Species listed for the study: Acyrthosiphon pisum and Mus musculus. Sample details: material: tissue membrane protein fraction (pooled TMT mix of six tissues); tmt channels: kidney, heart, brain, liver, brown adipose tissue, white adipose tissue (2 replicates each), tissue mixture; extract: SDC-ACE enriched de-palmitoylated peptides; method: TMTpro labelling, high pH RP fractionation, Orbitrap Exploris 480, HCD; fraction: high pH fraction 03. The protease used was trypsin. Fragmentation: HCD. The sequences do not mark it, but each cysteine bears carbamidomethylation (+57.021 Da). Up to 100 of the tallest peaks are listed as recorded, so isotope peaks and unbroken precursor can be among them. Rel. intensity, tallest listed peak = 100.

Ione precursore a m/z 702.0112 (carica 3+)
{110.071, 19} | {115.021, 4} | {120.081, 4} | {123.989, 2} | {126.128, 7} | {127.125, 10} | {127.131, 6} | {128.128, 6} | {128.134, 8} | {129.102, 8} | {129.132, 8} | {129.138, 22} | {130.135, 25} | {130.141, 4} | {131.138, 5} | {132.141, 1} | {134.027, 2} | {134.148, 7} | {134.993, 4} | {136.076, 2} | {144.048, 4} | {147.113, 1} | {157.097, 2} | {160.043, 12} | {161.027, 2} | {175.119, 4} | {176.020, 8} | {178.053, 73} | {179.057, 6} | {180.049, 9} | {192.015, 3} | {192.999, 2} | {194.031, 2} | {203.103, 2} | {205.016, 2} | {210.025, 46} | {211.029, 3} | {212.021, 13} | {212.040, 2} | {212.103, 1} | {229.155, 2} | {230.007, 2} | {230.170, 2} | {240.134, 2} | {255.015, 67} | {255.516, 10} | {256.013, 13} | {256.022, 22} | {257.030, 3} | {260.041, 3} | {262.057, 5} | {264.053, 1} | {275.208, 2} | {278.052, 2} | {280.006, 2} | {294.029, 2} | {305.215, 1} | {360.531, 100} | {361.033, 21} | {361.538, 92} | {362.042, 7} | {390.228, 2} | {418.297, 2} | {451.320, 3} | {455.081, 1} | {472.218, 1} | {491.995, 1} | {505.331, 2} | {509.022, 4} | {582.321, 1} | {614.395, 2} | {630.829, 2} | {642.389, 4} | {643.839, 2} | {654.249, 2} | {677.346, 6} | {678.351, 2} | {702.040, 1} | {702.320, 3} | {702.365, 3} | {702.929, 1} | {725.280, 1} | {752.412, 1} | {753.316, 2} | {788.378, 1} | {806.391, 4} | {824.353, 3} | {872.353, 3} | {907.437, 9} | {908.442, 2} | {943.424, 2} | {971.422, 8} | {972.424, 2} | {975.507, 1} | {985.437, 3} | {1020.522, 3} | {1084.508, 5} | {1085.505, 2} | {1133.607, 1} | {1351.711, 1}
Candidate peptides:
1) VGGTDGHEAFLLTEGSEEKK (90%)
Elemental formula: C90H142N24O34; Error: -0.1 ppm; Share of listed intensity explained: 11%; Bonds covered: 10 of 19; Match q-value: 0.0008; Observed mass: 2103.012 Da; Residues the ladder does not order: V1-G2, G3-E8, G15-E18
Assignments:
  110.071 imm(H)
  120.081 imm(F)
  129.102 a2
  147.113 y1
  157.097 b2
  275.208 y2
  677.346 y6
  678.351 y6+i
  753.316 b8
  788.378 y7-H2O
  806.391 y7
  824.353 b9
  907.437 y8
  908.442 y8+i
  943.424 a10
  971.422 b10
  972.424 b10+i
  1020.522 y9
  1084.508 b11
  1085.505 b11+i
  1133.607 y10
  1351.711 y12